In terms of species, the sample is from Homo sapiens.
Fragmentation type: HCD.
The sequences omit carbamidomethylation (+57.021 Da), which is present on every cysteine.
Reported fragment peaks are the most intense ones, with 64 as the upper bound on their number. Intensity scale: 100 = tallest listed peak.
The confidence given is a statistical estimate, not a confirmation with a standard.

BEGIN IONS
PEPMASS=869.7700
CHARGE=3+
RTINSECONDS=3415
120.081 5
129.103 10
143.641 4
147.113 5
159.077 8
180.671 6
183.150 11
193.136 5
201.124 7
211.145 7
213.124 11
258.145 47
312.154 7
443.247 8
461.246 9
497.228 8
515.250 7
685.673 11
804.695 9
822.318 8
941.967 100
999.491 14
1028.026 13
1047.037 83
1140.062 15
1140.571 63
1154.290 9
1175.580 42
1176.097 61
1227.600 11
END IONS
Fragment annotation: y15(2+) = 941.967, y17(2+) = 1047.037, b3 = 258.145, y20(2+) = 1175.580, y19(2+) = 1140.062, y7 = 999.491, int(PL-CO) = 183.150, y9 = 1227.600, y1-H2O = 129.103, y3 = 461.246, b6-H2O = 497.228, b2 = 159.077, int(PL) = 211.145, int(PVD) = 312.154, b6 = 515.250, imm(F) = 120.081, y1 = 147.113
Sequence: TGVAGEPLPVDSEKDIFDYIQWK (confidence 90%)
Chemical formula: C120H179N27O38
Monoisotopic mass: 2606.2904 Da
Error: -0.9 ppm
Matched intensity: 65%
Source protein: DNA polymerase beta (POLB, P06746)
Species: Homo sapiens
Precursor neutral mass: 2606.288 Da
Stretches of unproven order: T1-G2, G5-E6, P7-L8, P9-K14, D15-I16, F17-I20, Q21-W22